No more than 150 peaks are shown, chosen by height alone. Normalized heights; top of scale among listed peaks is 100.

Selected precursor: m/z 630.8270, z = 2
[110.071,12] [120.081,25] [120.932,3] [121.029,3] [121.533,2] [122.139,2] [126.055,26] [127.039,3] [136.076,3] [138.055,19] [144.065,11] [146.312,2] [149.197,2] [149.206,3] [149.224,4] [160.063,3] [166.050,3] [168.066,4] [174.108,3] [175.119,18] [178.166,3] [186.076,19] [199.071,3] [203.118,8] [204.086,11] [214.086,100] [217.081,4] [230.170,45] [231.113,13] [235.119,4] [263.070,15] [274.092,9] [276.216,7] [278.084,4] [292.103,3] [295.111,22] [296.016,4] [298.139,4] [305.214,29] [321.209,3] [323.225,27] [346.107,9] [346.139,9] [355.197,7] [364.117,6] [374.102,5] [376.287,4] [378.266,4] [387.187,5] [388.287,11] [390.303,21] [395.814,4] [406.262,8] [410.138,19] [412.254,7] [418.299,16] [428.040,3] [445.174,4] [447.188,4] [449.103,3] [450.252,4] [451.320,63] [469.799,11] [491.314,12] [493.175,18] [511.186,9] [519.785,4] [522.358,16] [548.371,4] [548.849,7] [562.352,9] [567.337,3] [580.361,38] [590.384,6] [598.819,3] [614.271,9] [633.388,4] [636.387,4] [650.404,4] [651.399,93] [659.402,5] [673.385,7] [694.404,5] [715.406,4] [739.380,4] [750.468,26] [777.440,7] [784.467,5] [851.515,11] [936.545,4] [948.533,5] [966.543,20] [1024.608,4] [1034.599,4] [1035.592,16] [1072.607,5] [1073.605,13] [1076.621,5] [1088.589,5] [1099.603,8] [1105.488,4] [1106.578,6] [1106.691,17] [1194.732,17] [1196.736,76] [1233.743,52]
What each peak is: 451.320: y1+, 580.361: y2+, 651.399: y3+, 750.468: y4+, 851.515: y5+, 966.543: y6+, 295.111: b2+, 410.138: b3+, 511.186: b4+, 562.352: y2-H2O+, 633.388: y3-H2O+, 948.533: y6-H2O+, 231.113: b2-CH4SO+, 346.139: b3-CH4SO+, 447.188: b4-CH4SO+, 493.175: b4-H2O+, 346.107: int(M[Oxidation]DT-H2O), 364.117: int(M[Oxidation]DT), 387.187: int(DTVA), 120.081: immonium F, 305.214: whole tag
First choice: FM[Oxidation]DTVAEK[TMTpro]
Confidence: high
Chemical formula: C49[13C]7H90N10[15N]2O18S
Calculated mass: 1259.6392 Da
Explained intensity: 34%
Source protein: Clusterin (Clu, Q06890)
Residues: 429-436
Species: Mus musculus
Stretches of unproven order: F1-M2

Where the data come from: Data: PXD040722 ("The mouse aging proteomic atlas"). The sample material stems from Mus musculus. Experimental condition: strain: C57BL/6J; genotype: wild type; mixed in run: ages 6, 15, 24 and 30 months. Cleaved with trypsin. Mass spectrometer: Orbitrap Fusion Lumos.